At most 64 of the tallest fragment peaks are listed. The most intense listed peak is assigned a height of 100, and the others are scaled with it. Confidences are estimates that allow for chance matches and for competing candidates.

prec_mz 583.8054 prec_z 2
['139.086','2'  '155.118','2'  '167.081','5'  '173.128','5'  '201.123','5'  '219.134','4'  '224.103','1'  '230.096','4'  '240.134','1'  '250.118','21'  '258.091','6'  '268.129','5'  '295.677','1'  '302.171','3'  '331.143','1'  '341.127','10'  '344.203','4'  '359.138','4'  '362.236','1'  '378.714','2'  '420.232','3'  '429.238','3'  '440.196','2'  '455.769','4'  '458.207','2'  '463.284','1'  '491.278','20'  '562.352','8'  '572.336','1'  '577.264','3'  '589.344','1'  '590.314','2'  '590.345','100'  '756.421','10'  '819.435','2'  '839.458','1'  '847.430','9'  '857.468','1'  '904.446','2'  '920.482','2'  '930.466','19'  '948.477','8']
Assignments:
* 219.13 = y2 +VT
* 577.26 = y5 +PC[Carbamidomethyl]T
* 362.24 = b1 +[TMTpro]-G
* 491.28 = b2 +E
* 590.35 = b3 +V
* 847.43 = b5 +PC[Carbamidomethyl]
* 948.48 = b6 +T
* 201.12 = y2-H2O
* 302.17 = y3-H2O
* 572.34 = b3-H2O
* 930.47 = b6-H2O
* 463.28 = a2
* 562.35 = a3
* 819.44 = a5
* 920.48 = a6
* 230.10 = int. PC[Carbamidomethyl]-CO
* 258.09 = int. PC[Carbamidomethyl]
* 341.13 = int. PC[Carbamidomethyl]T-H2O
* 359.14 = int. PC[Carbamidomethyl]T
* 458.21 = int. VPC[Carbamidomethyl]T
Rank 1: [TMTpro]-GEVPC[Carbamidomethyl]TVT - 98%
Modifications: a TMTpro tag on the N-terminus and carbamidomethylation on C5 | Share of listed intensity explained: 73% | Bond coverage: 5 of 7 | Precursor neutral mass: 1165.596 Da | Termini: one end was not made by the enzyme | Order not fixed by the main ion series: P4-C5, V7-T8

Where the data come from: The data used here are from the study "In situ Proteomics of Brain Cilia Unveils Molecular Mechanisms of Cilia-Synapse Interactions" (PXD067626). Taxon: Mus musculus. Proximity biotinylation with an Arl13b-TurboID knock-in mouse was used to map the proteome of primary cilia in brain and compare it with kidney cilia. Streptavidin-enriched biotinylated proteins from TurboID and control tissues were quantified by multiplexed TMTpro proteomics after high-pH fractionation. Sample conditions: extract: streptavidin-enriched biotinylated proteins; fraction: fraction 2. Proteins were digested with trypsin. For these spectra the fragmentation method was HCD.